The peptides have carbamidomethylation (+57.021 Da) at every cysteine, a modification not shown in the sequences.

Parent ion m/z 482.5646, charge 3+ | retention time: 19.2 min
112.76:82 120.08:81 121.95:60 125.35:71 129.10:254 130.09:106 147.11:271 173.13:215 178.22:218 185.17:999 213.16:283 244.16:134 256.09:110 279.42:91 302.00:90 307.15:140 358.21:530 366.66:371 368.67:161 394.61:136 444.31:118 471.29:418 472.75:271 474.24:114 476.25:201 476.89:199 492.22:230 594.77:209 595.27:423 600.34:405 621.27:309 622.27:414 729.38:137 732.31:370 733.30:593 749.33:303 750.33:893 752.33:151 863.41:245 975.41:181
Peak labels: 147.11 is y(1) | 244.16 is y(2) | 358.21 is y(4) | 471.29 is y(5) | 600.34 is y(6) | 729.38 is y(7) | 129.10 is b(2)++ | 975.41 is b(8) | 130.09 is y(1)-NH3 | 476.89 is precursor-NH3+++
Call: KKDDDDEEIGGPK
P(correct): 99%
Alternatives: nothing close
Formula: C59H96N16O26 | Monoisotopic mass: 1444.6682 Da | Precursor mass error: +2.6 ppm | Bonds covered: 7 of 12 | Protein: N-alpha-acetyltransferase 15, NatA auxiliary subunit (Naa15, Q80UM3) | Residues: 627-639 | Taxon: Mus musculus | Observed mass: 1444.672 Da

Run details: Organism(s): Mus musculus. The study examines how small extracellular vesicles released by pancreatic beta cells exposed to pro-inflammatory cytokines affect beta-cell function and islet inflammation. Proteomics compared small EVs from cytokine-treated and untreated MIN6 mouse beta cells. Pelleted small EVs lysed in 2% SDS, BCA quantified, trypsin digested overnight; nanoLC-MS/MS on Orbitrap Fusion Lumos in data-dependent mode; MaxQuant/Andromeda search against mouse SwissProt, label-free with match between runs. Sample conditions: strain: MIN6; material: small extracellular vesicles from beta cells; treatment: pro-inflammatory cytokines. The digest was prepared with trypsin. Mass spectrometer: Orbitrap Fusion Lumos. Fragmentation method: HCD.